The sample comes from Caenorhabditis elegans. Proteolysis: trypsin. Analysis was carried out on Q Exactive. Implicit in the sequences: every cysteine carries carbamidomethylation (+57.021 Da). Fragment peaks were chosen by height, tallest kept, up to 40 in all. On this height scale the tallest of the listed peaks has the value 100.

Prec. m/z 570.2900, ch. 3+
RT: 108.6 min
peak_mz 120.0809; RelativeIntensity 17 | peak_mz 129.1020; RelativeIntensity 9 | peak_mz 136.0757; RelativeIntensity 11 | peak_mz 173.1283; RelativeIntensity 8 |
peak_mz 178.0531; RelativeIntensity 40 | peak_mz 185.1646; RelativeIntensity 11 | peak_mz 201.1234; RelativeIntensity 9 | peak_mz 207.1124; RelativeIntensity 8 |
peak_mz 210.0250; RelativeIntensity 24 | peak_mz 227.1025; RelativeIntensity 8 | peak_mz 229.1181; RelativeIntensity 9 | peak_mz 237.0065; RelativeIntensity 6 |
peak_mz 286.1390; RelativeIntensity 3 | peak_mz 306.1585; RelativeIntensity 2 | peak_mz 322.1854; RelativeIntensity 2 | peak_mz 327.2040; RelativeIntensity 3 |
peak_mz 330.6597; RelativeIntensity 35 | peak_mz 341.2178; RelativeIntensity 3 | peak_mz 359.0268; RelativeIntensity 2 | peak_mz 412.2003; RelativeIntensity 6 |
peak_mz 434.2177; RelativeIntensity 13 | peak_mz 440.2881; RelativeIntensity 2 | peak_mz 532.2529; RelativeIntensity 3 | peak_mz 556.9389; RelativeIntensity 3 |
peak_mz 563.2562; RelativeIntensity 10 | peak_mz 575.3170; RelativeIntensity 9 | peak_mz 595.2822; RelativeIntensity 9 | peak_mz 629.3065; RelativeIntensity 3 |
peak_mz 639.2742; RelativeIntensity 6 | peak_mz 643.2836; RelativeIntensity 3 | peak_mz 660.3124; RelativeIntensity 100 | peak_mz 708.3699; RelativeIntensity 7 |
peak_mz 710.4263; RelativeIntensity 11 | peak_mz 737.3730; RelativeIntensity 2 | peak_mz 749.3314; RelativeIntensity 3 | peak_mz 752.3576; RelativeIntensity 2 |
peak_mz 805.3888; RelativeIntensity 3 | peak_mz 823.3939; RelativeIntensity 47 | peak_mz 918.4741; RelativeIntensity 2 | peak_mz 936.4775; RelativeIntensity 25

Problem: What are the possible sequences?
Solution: ALHDSALDLIPEVCR (90%)

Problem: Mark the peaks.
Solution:
201.1234  int LD-CO
227.1025  int PE
229.1181  int LD
322.1854  b3
330.6597  y5++
412.2003  b8++
434.2177  y3
563.2562  y4
595.2822  b6
643.2836  y5-NH3
660.3124  y5
708.3699  b7
805.3888  b8-H2O
823.3939  b8
918.4741  b9-H2O
936.4775  b9

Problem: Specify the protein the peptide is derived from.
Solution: RNA-binding protein RO60 (rop-1, Q27274), residues 172 to 186.

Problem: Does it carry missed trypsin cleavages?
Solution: Zero.